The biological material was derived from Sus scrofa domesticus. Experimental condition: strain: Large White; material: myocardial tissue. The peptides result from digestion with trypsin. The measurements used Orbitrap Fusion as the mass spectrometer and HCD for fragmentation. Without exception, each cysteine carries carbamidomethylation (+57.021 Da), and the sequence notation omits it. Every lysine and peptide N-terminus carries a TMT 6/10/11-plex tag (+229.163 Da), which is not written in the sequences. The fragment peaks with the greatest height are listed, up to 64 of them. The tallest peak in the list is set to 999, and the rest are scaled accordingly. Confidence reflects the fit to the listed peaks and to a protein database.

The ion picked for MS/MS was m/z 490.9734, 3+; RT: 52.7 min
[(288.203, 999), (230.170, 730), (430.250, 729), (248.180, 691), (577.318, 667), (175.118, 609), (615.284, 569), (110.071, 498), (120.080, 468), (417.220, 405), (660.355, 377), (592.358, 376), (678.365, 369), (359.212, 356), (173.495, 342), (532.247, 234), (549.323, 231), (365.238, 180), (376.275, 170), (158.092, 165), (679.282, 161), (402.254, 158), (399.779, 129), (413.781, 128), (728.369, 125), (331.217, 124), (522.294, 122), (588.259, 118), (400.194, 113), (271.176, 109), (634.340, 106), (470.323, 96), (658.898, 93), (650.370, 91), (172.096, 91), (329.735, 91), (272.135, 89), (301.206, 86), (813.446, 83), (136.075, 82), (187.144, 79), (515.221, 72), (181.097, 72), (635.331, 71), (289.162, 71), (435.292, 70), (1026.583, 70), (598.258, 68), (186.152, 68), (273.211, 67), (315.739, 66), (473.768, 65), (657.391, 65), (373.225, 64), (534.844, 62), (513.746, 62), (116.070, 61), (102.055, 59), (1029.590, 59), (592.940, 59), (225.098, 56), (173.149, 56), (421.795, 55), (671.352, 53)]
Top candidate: AKPALEDLR
Certainty: 99%
Elemental formula: C60[13C]8H117N15[15N]2O18 | Monoisotopic mass: 1469.8972 Da | Bonds covered: 7 of 8 | Neutral mass: 1469.898 Da | Residues whose order the peaks leave open: P3-A4
Assigned peaks:
[(288.203, 999) (y2), (230.170, 730) (tag ion), (430.250, 729) (?), (248.180, 691) (?), (577.318, 667) (?), (175.118, 609) (y1), (615.284, 569) (?), (110.071, 498) (?), (120.080, 468) (?), (417.220, 405) (?), (660.355, 377) (?), (592.358, 376) (b7^2+), (678.365, 369) (?), (359.212, 356) (?), (173.495, 342) (?), (532.247, 234) (?), (549.323, 231) (?), (365.238, 180) (?), (376.275, 170) (?), (158.092, 165) (y1-NH3), (679.282, 161) (?), (402.254, 158) (?), (399.779, 129) (?), (413.781, 128) (b4^2+), (728.369, 125) (?), (331.217, 124) (?), (522.294, 122) (?), (588.259, 118) (?), (400.194, 113) (?), (271.176, 109) (y2-NH3), (634.340, 106) (?), (470.323, 96) (b5^2+), (658.898, 93) (?), (650.370, 91) (?), (172.096, 91) (?), (329.735, 91) (b2^2+), (272.135, 89) (?), (301.206, 86) (b1), (813.446, 83) (y7), (136.075, 82) (?), (187.144, 79) (?), (515.221, 72) (?), (181.097, 72) (?), (635.331, 71) (?), (289.162, 71) (?), (435.292, 70) (?), (1026.583, 70) (?), (598.258, 68) (?), (186.152, 68) (?), (273.211, 67) (a1), (315.739, 66) (?), (473.768, 65) (?), (657.391, 65) (?), (373.225, 64) (?), (534.844, 62) (b6^2+), (513.746, 62) (?), (116.070, 61) (?), (102.055, 59) (immonium E), (1029.590, 59) (?), (592.940, 59) (?), (225.098, 56) (?), (173.149, 56) (?), (421.795, 55) (?), (671.352, 53) (?)]
Likely co-fragmented peptide: EAFTLM[+15.9949]DQNR (3+, m/z 490.58): 289.162 [y2], 417.220 [y3], 430.250 [b2], 532.247 [y4], 577.318 [b3], 678.365 [b4], 679.282 [y5]